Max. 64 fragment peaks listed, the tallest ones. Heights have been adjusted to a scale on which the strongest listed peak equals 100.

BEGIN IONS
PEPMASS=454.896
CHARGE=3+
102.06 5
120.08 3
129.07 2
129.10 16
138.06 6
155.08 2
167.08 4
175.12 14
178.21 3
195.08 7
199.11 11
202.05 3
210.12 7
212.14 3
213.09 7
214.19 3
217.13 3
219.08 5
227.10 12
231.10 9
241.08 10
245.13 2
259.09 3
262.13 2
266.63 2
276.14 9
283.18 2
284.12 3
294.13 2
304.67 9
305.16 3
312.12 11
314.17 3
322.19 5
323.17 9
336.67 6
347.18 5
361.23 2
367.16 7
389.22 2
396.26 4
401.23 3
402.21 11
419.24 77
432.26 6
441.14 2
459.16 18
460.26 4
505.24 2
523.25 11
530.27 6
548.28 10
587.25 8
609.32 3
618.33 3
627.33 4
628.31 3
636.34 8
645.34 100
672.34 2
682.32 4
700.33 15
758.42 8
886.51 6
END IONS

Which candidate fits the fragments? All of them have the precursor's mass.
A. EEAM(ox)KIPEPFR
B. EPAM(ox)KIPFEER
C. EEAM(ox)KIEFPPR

Answer: A (EEAM(ox)KIPEPFR). b and y ions matched in the spectrum: 10 for A, 3 for B and 6 for C.

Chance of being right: 0.99
Peak identities: a1 (102.06), immonium F (120.08), y1 (175.12), int(PE-CO) (199.11), y3²⁺ (210.12), int(PF-CO) (217.13), int(AM(ox)) (219.08), int(PE) (227.10), a2 (231.10), b2-H2O (241.08), int(PF) (245.13), b2 (259.09), int(M(ox)K) (276.14), b5-H2O²⁺ (294.13), y2-NH3 (305.16), b3-H2O (312.12), y5-H2O²⁺ (314.17), y2 (322.19), y5²⁺ (323.17), int(AM(ox)K) (347.18), int(M(ox)KI) (389.22), y3-H2O (401.23), y3-NH3 (402.21), y3 (419.24), b4-H2O (459.16), int(AM(ox)KI) (460.26), y4-H2O (530.27), y4 (548.28), b5-H2O (587.25), y5-H2O (627.33), y5-NH3 (628.31), y5 (645.34), b6-H2O (700.33), y6 (758.42), y7 (886.51)